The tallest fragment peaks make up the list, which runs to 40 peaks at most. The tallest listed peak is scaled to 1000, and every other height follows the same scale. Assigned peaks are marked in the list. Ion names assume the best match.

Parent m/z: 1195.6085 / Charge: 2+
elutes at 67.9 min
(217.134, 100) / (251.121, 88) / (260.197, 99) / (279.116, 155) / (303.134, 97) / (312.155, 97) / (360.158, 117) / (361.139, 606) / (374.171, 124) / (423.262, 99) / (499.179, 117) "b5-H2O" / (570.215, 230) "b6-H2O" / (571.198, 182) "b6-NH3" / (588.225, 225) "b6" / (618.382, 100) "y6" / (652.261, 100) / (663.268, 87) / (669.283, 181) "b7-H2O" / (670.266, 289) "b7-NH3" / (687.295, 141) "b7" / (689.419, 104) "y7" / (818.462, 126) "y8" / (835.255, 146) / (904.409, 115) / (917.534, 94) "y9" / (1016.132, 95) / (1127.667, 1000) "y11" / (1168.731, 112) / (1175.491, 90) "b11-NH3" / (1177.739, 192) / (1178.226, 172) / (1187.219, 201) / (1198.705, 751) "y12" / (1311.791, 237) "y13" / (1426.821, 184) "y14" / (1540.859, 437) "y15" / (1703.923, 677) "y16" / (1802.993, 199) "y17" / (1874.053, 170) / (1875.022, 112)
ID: DGNTEAVYNDIAPIVEATGLTVK (prob. 99%)
Modified residues: none
Chemical formula: C104H168N26O38
Calculated mass: 2389.2013 Da
Mass error: +0.5 ppm
Protein: Deoxyribose-phosphate aldolase (deoC, P73618)
Position in protein: 105-127
Protein's organism: Synechocystis sp.

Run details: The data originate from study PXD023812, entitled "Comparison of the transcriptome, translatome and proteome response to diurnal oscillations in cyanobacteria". The sample was obtained from Synechocystis sp. PCC 6803 substr. GT-I. Experimental condition: strain: PCC 6803 substrain GT-I; material: cells; medium: BG-11; setting: turbidostat photobioreactor, artificial day-night light regime, 7% CO2. For digestion, trypsin was used. Run on Q Exactive HF, fragmented with HCD.